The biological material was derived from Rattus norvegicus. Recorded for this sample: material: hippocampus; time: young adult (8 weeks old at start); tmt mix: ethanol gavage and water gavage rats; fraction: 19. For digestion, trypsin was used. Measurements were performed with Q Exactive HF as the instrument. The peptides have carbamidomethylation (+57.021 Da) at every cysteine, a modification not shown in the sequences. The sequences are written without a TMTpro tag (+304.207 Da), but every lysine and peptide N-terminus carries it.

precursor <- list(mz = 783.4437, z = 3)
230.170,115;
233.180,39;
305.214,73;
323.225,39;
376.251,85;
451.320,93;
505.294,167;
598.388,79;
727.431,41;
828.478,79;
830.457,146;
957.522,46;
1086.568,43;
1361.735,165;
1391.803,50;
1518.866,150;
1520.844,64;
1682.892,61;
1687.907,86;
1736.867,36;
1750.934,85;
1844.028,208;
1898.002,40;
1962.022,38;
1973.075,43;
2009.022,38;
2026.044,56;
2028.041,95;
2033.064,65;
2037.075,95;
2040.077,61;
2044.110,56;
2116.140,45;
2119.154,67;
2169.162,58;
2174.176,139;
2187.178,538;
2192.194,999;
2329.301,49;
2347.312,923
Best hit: AEPLDKEETEFK 0.99
Monoisotopic mass: 2347.3093 Da | Precursor mass error: -0.0 ppm | Measured neutral mass: 2347.309 Da
Fragment matches:
  305.214 whole tag
  376.251 b1
  451.320 y1
  505.294 b2
  598.388 y2
  727.431 y3
  828.478 y4
  830.457 b5
  957.522 y5
  1086.568 y6
  1391.803 b7
  1518.866 y7
  1520.844 b8
  1750.934 b10
  1844.028 y10
  1898.002 b11
  1973.075 y11